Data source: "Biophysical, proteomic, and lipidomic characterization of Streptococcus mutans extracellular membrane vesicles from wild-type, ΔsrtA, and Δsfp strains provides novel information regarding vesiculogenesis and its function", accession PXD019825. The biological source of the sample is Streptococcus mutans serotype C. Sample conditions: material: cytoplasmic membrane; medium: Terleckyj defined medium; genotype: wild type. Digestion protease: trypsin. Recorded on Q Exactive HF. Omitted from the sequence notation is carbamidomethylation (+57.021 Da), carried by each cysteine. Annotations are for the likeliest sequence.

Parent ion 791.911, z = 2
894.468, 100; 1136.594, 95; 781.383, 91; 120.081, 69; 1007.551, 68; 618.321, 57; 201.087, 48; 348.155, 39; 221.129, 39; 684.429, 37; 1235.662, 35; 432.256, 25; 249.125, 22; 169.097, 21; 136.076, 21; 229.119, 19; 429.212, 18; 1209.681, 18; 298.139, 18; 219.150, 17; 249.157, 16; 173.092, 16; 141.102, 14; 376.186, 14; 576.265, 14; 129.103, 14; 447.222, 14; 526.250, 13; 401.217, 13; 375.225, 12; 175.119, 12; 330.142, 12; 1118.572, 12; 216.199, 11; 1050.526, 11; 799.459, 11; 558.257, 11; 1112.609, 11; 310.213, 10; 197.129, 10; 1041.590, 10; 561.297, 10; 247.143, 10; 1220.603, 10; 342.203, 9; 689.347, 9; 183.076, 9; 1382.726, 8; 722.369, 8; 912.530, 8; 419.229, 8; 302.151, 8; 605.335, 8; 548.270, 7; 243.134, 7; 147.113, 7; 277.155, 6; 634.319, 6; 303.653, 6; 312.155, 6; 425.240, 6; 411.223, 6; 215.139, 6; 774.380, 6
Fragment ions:
175.119  y1 +R
432.256  y4 +GIS
561.297  y5 +E
618.321  y6 +G
781.383  y7 +Y
894.468  y8 +I
1007.551  y9 +I
1136.594  y10 +E
1235.662  y11 +V
1382.726  y12 +F
201.087  b2 +EA
348.155  b3 +F
447.222  b4 +V
576.265  b5 +E
689.347  b6 +I
183.076  b2-H2O
330.142  b3-H2O
429.212  b4-H2O
558.257  b5-H2O
173.092  a2
419.229  a4
548.270  a5
215.139  internal-EI-CO
219.150  internal-FV-CO
229.119  internal-VE
243.134  internal-EI
247.143  internal-FV
342.203  internal-VEI
376.186  internal-FVE
120.081  imm(F)
136.076  imm(Y)
Interpretation: EAFVEIIYGEGISR
Estimated probability: 99%
Modified residues: none; Formula: C72H111N17O23; Bonds covered: 10 of 13; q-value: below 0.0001; Organism: Streptococcus mutans; Precursor neutral mass: 1581.807 Da; Stretches of unproven order: E1-A2, G11-S13
Likely co-fragmented peptide: YIDNKITMAIPAEIDPVIVEK [z=3] - y1 147.113, b2 277.155, y3 375.225, b5 634.319, y6 684.429, y7 799.459, b9 1050.526